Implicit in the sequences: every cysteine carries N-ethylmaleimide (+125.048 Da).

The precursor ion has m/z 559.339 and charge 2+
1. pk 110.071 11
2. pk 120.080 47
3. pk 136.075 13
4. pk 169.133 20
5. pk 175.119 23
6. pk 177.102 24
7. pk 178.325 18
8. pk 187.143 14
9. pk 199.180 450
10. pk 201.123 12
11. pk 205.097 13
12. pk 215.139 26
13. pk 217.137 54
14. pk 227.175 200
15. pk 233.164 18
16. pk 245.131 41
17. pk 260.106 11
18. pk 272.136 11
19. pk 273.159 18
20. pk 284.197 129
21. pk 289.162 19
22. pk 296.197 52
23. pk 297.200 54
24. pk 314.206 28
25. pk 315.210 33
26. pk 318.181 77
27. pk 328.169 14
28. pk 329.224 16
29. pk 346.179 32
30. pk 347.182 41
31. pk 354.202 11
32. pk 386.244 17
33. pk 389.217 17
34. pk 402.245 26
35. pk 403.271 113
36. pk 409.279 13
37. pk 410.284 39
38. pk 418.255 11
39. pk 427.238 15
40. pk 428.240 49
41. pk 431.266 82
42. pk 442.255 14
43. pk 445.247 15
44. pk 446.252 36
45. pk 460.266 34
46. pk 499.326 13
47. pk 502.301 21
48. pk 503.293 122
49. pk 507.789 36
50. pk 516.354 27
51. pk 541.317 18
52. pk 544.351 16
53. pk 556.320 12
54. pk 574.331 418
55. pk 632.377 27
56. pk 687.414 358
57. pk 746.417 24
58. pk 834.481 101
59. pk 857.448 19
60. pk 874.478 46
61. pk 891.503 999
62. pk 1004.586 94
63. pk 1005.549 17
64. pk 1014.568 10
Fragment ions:
ion	m/z
y1 +R	175.119
y2 +N	289.162
y3 +L	402.245
y4 +T	503.293
y5 +A	574.331
y6 +I	687.414
y7 +F	834.481
y8 +G	891.503
y8^2+	446.252
y9 +L	1004.586
b2 +LL	227.175
b3 +G	284.197
b4 +F	431.266
b5 +I	544.351
y2-17	272.136
y5-18	556.320
y8-17	874.478
a2	199.180
a4	403.271
a5	516.354
internal GF-28	177.102
internal TL-28	187.143
internal GF	205.097
internal TL	215.139
internal LGF	318.181
internal GFIA	389.217
imm. F	120.080
Candidates:
- LLGFIATLNR, secure, 99%
Modifications: none
Theoretical neutral mass: 1116.6655 Da
Explained intensity: 80%
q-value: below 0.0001
Precursor neutral mass: 1116.663 Da
Order not shown by the fragments: none

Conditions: Species in the dataset: Yarrowia lipolytica and Rhodotorula toruloides. The sample: strain: IFO0880; material: cells; method: label-free data-dependent acquisition, Orbitrap Fusion Lumos. Proteins were subjected to digestion with trypsin. Fragmentation | HCD.